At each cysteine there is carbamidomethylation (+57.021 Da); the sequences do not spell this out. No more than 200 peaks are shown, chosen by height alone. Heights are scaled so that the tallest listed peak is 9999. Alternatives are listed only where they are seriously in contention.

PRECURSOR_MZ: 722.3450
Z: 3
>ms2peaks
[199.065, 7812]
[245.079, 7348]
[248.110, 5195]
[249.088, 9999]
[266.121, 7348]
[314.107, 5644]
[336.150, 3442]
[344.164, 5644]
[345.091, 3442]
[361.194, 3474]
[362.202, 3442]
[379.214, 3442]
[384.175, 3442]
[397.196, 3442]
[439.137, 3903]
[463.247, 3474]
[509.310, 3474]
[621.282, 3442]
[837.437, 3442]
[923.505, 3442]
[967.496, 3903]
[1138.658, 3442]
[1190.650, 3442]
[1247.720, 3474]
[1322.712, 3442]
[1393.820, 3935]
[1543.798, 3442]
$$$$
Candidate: HQLAQSQQLRPEQAAESED
Estimated probability: 60%
Alternative assignments: anything else, probability 40%
Marked peaks: y2-H2O = 245.079; b2 = 266.121; b2-H2O = 248.110; b3-H2O = 361.194; b3 = 379.214; b7(2+) = 397.196; b10 = 1190.650

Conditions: Material from Escherichia coli was analysed. Experimental condition: extract: phosphopeptide enrichment. Protein digestion was performed with trypsin. These spectra were measured on TripleTOF 5600.